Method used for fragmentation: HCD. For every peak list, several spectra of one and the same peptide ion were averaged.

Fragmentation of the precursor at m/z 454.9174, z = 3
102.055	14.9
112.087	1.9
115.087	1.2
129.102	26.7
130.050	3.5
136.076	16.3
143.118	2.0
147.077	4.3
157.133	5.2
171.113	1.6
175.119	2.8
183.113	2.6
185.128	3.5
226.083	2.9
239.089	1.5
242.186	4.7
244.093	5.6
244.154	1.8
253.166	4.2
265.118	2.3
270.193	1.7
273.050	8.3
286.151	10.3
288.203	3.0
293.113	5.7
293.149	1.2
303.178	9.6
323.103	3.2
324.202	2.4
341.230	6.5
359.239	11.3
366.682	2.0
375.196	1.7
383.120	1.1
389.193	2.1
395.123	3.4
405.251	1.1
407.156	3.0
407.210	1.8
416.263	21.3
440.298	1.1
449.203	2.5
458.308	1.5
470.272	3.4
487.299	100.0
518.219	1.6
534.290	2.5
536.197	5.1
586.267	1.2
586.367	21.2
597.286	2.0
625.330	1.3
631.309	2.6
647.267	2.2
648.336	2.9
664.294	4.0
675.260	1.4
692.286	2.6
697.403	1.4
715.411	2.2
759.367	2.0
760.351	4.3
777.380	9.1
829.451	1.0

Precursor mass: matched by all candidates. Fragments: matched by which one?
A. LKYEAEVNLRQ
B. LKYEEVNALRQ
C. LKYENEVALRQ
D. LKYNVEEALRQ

Result: C, LKYENEVALRQ. Ion matches (b and y): 8 for A, 10 for B, 15 for C and 8 for D.

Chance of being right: 99%
Peak annotations: [(147.077, "y1"), (303.178, "y2"), (416.263, "y3"), (487.299, "y4"), (244.154, "y4^2+"), (586.367, "y5"), (715.411, "y6"), (829.451, "y7"), (625.330, "y10^2+"), (242.186, "b2"), (405.251, "b3"), (534.290, "b4"), (648.336, "b5"), (777.380, "b6"), (389.193, "b6^2+"), (130.050, "y1-NH3"), (286.151, "y2-NH3"), (470.272, "y4-NH3"), (697.403, "y6-H2O"), (631.309, "b5-NH3"), (759.367, "b6-H2O"), (760.351, "b6-NH3"), (143.118, "VA-CO internal"), (157.133, "AL-CO internal"), (171.113, "VA internal"), (185.128, "AL internal"), (226.083, "EN-H2O internal"), (244.093, "EN internal"), (265.118, "YE-CO internal"), (270.193, "LR internal"), (293.113, "YE internal"), (341.230, "ALR internal"), (407.156, "YEN internal"), (440.298, "VALR internal"), (536.197, "YENE internal"), (102.055, "imm E"), (112.087, "imm R-NH3"), (136.076, "imm Y")]